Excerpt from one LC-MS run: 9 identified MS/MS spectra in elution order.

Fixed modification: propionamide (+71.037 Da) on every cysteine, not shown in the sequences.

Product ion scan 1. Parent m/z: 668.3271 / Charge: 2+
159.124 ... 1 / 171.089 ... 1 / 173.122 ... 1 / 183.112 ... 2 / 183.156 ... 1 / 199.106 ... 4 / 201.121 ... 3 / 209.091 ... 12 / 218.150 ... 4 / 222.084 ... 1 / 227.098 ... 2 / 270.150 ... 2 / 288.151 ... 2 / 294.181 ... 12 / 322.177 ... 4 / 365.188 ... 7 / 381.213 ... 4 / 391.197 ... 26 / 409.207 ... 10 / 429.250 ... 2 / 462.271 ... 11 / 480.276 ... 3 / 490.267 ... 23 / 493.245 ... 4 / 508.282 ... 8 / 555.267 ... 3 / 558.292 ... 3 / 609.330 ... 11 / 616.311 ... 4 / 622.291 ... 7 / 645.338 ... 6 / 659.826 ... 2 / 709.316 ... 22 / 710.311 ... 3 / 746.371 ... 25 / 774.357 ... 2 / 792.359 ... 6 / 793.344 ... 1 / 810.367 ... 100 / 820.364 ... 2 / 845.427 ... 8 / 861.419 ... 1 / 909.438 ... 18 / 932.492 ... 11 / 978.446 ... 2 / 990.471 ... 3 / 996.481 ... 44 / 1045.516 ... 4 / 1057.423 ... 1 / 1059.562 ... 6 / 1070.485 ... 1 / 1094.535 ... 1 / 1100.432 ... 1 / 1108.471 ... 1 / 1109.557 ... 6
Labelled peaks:
* 218.150 = y2 +AK
* 365.188 = y3 +M(+15.99)
* 493.245 = y4 +Q
* 622.291 = y5 +E
* 709.316 = y6 +S
* 810.367 = y7 +T
* 909.438 = y8 +V
* 996.481 = y9 +S
* 1109.557 = y10 +I
* 201.121 = y2-NH3
* 429.250 = y4-CH4SO
* 558.292 = y5-CH4SO
* 746.371 = y7-CH4SO
* 792.359 = y7-H2O
* 793.344 = y7-NH3
* 978.446 = y9-H2O
* 209.091 = b2-H2O
* 322.177 = b3-H2O
* 409.207 = b4-H2O
* 508.282 = b5-H2O
* 609.330 = b6-H2O
* 199.106 = a2
* 659.826 = prec-NH3 2+
Candidate: EPISVTSEQM(+15.99)AK
Match confidence: 99%

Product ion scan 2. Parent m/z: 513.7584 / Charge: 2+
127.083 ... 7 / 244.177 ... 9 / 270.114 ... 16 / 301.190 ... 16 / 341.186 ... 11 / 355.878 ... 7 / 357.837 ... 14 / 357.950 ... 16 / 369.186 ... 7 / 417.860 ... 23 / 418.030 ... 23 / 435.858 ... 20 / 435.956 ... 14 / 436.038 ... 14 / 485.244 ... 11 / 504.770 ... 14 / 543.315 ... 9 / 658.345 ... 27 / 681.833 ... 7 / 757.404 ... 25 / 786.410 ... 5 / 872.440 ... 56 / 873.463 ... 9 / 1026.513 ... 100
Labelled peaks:
* 301.190 = y3 +GPK
* 543.315 = y5 +IE
* 658.345 = y6 +D
* 757.404 = y7 +V
* 872.440 = y8 +D
* 485.244 = y9 2+ +P
* 270.114 = b3 +GPD
* 1026.513 = prec
Candidate: GPDVDIEGPK
Match confidence: 99%

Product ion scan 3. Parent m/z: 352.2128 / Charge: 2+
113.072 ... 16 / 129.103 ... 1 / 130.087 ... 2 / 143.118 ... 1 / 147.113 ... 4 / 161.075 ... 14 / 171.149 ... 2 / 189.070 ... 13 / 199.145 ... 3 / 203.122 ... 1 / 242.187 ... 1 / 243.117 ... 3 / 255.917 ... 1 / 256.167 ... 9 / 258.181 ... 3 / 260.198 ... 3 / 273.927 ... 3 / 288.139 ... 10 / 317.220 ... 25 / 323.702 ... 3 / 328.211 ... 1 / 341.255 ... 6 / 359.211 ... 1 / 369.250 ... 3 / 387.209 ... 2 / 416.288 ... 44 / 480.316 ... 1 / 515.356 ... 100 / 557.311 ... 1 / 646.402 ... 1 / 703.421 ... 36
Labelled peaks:
* 147.113 = y1 +K
* 260.198 = y2 +I
* 317.220 = y3 +G
* 416.288 = y4 +V
* 515.356 = y5 +V
* 258.181 = y5 2+
* 646.402 = y6 +M
* 323.702 = y6 2+
* 189.070 = b2 +GM
* 288.139 = b3 +V
* 387.209 = b4 +V
* 557.311 = b6 +GI
* 129.103 = y1-H2O
* 130.087 = y1-NH3
* 242.187 = y2-H2O
* 161.075 = a2
* 359.211 = a4
* 703.421 = prec
* 171.149 = int. VV-CO
* 199.145 = int. VV
* 256.167 = int. VVG
* 369.250 = int. VVGI
Candidate: GMVVGIK
Match confidence: 99%

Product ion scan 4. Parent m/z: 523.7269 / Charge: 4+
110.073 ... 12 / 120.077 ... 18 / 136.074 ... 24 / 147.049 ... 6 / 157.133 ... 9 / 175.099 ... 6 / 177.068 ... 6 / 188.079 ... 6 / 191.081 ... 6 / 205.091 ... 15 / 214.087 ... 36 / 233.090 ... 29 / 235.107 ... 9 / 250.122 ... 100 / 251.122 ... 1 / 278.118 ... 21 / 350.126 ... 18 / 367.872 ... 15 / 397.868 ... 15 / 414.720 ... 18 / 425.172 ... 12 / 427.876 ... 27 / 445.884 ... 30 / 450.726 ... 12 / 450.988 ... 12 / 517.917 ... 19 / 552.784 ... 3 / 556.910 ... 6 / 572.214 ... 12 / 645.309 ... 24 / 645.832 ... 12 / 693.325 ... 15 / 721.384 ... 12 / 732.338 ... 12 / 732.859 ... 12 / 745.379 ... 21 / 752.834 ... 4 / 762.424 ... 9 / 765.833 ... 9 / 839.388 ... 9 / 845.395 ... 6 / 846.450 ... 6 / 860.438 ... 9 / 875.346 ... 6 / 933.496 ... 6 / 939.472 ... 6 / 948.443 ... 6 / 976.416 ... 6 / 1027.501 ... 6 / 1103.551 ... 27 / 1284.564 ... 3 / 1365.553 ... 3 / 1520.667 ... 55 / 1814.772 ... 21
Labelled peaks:
* 1103.551 = y10
* 645.309 = y12 2+ +AD
* 732.338 = y13 2+ +C
* 1520.667 = y14 +G
* 1814.772 = y16 +FM(+15.99)
* 278.118 = b2 +NY
* 572.214 = b4 +FM(+15.99)
* 745.379 = y7-NH3
* 939.472 = y9-NH3
* 250.122 = a2
* 110.073 = imm. H
* 136.074 = imm. Y
Candidate: NYFM(+15.99)GCADFGHGGGYRPR
Match confidence: 90%

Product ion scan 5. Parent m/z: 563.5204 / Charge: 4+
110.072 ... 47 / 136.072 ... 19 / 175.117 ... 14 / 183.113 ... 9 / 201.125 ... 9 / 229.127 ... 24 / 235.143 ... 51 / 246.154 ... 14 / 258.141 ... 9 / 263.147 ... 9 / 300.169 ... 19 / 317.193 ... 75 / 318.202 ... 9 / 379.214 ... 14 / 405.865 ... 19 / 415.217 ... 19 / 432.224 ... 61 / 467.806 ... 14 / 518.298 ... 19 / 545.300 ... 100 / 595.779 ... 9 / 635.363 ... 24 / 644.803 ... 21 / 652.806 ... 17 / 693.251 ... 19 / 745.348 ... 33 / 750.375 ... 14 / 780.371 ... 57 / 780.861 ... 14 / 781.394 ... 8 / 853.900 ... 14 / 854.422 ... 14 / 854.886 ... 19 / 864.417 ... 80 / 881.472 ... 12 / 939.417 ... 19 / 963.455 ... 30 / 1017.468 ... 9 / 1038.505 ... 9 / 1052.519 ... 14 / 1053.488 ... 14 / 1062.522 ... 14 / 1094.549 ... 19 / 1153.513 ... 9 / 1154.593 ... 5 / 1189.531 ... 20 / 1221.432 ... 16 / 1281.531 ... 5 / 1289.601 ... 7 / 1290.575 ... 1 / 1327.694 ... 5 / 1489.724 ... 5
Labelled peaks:
* 175.117 = y1 +R
* 246.154 = y2 +A
* 317.193 = y3 +A
* 432.224 = y4 +D
* 545.300 = y5 +L
* 963.455 = y9
* 1062.522 = y10 +V
* 939.417 = b8
* 1189.531 = b10 +LH
* 644.803 = b11 2+ +V
* 780.371 = b14 2+ +AEA
* 853.900 = b15 2+ +M(+15.99)
* 229.127 = y2-NH3
* 300.169 = y3-NH3
* 201.125 = a2
* 110.072 = imm. H
Candidate: LDNCHSTPLHVAEAM(+15.99)LDAAR
Match confidence: 90%

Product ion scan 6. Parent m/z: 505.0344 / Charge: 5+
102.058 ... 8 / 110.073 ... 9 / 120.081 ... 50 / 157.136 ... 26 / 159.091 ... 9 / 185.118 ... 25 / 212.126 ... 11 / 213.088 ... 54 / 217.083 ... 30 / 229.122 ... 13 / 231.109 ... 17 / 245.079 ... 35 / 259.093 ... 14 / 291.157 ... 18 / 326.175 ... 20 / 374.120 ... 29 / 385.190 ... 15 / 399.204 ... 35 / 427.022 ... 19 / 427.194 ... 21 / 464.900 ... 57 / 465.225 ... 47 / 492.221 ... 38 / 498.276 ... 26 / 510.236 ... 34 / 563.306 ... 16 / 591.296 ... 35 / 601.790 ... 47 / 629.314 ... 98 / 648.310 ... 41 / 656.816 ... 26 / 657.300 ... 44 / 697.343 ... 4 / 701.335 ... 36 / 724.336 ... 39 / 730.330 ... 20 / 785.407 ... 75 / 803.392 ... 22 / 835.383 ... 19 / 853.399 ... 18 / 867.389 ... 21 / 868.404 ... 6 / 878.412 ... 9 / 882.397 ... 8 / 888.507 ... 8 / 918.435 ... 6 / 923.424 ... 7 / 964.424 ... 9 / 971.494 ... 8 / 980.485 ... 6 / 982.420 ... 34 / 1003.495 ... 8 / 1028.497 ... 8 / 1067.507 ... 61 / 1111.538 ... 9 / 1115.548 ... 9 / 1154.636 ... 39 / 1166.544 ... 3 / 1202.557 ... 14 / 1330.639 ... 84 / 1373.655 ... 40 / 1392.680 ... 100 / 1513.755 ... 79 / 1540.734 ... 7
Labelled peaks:
* 730.330 = y6
* 867.389 = y7 +H
* 980.485 = y8 +L
* 1067.507 = y9 +S
* 648.310 = y11 2+ +DL
* 1392.680 = y12 +P
* 464.900 = y12 3+
* 510.236 = b4
* 724.336 = b6 +VD
* 427.194 = b7 2+ +E
* 982.420 = b8 +E
* 803.392 = y7-CH4SO
* 492.221 = b4-H2O
* 591.296 = b5-H2O
* 964.424 = b8-H2O
* 374.120 = int. DEE
* 110.073 = imm. H
* 120.081 = imm. F
Candidate: M(+15.99)KFSVDEEFPDLSLHNNHM(+15.99)AK
Match confidence: 99%

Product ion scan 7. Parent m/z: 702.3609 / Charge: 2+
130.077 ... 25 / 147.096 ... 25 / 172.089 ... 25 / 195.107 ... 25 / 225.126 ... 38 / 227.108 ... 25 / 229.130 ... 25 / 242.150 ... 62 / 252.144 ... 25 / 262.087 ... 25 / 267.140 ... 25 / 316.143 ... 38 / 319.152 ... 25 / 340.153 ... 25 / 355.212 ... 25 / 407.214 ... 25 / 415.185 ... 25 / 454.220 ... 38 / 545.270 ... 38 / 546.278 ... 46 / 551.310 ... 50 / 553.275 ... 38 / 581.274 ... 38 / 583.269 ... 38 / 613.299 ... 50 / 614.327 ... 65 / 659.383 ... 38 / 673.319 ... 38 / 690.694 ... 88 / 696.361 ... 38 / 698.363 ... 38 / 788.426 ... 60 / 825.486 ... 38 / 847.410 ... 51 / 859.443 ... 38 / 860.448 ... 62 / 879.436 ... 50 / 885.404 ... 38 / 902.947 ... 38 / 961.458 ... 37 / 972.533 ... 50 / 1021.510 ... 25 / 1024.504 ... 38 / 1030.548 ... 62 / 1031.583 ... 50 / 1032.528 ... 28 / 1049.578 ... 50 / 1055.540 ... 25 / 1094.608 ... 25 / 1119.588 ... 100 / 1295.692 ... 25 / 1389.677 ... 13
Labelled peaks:
* 546.278 = y4
* 659.383 = y5 +I
* 788.426 = y6 +E
* 859.443 = y7 +A
* 972.533 = y8 +L
* 1119.588 = y9 +M(+15.99)
* 545.270 = b5
* 267.140 = b3-H2O
Candidate: NGLM(+15.99)LAEIEELR
Match confidence: 99%

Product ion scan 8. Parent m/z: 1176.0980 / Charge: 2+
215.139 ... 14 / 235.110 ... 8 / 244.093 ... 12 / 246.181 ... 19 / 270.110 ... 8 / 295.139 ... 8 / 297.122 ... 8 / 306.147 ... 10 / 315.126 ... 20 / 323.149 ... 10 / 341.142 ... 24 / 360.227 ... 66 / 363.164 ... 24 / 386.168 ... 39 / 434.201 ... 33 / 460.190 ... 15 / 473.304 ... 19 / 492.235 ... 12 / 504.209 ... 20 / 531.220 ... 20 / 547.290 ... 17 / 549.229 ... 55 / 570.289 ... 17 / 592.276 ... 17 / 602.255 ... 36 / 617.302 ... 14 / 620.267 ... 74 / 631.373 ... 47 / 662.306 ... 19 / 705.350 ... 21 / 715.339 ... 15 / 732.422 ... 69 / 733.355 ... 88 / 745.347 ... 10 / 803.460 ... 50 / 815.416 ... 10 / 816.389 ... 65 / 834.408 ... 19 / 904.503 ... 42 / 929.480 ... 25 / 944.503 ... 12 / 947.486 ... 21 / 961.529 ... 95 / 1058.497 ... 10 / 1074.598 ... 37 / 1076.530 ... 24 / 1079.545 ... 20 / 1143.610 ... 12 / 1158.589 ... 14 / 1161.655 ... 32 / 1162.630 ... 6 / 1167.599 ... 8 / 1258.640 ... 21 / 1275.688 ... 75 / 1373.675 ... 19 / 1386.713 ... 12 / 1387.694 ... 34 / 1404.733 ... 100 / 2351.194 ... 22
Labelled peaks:
* 246.181 = y2 +VK
* 360.227 = y3 +N
* 473.304 = y4 +I
* 631.373 = y6 +GT
* 732.422 = y7 +T
* 803.460 = y8 +A
* 904.503 = y9 +T
* 961.529 = y10 +G
* 1074.598 = y11 +L
* 1161.655 = y12 +S
* 1275.688 = y13 +N
* 1404.733 = y14 +E
* 315.126 = b4
* 386.168 = b5 +A
* 549.229 = b6 +Y
* 620.267 = b7 +A
* 733.355 = b8 +I
* 834.408 = b9 +T
* 947.486 = b10 +L
* 1076.530 = b11 +E
* 944.503 = y10-NH3
* 1258.640 = y13-NH3
* 1386.713 = y14-H2O
* 1387.694 = y14-NH3
* 297.122 = b4-H2O
* 531.220 = b6-H2O
* 602.255 = b7-H2O
* 715.339 = b8-H2O
* 816.389 = b9-H2O
* 929.480 = b10-H2O
* 1058.497 = b11-H2O
* 1373.675 = b14-NH3
* 1167.599 = prec-NH3 2+
* 2351.194 = prec
* 215.139 = int. IT
* 244.093 = int. EN
* 363.164 = int. AGAY
Candidate: ADAGAYAITLENSLGTATGTINVK
Match confidence: 90%

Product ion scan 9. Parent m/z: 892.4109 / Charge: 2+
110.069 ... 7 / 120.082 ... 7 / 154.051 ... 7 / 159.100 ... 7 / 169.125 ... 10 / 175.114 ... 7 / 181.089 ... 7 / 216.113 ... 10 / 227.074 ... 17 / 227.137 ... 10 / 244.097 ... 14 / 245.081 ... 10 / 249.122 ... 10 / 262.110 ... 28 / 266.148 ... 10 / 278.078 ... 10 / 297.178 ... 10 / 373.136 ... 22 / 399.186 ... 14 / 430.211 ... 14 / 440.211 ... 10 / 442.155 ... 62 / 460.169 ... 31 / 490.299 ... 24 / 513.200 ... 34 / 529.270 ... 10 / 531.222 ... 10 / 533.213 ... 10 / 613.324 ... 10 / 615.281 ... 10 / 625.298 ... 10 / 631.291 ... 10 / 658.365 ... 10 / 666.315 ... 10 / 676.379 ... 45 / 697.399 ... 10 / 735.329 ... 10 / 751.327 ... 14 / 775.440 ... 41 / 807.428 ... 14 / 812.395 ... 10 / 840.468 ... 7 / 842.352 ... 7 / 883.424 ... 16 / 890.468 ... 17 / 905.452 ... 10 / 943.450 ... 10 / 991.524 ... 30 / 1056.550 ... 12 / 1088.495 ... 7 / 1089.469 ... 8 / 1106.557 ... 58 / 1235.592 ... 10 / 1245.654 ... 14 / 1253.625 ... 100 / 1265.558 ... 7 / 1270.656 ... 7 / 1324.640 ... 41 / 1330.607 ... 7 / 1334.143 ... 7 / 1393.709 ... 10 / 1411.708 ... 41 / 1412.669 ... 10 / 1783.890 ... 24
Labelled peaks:
* 490.299 = y4
* 676.379 = y5 +W
* 775.440 = y6 +V
* 890.468 = y7 +D
* 991.524 = y8 +T
* 1106.557 = y9 +D
* 1253.625 = y10 +F
* 1324.640 = y11 +A
* 1411.708 = y12 +S
* 245.081 = b2 +(+42.01)-SD
* 373.136 = b3 +Q
* 460.169 = b4 +S
* 658.365 = y5-H2O
* 1235.592 = y10-H2O
* 442.155 = b4-H2O
* 513.200 = b5-H2O
* 120.082 = imm. F
Candidate: (+42.01)-SDQSAFDTDVWTLTR
Match confidence: 99%

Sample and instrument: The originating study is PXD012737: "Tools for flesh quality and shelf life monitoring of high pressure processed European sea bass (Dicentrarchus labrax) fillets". Taxonomy: Dicentrarchus labrax. The study tests how high pressure processing (600 MPa, 25 °C, 5 min) affects the quality and shelf life of European sea bass fillets stored at 2 °C, compared with unprocessed control fillets. Label-free SWATH-MS proteomics was run on pooled myofibrillar and sarcoplasmic protein extracts from control and processed fillets after short-term and long-term storage. Myofibrillar (Tris/DTT/SDS) or sarcoplasmic (Tris) muscle extracts, acrylamide alkylation, short-GeLC in-gel trypsin digestion, C18 cleanup; nanoLC ChromXP C18 45 min gradient, TripleTOF 5600, IDA library of pooled mixture then SWATH per pool. The sample: run type: pooled QC. Peptides were generated by digestion with trypsin. Spectra from TripleTOF 5600.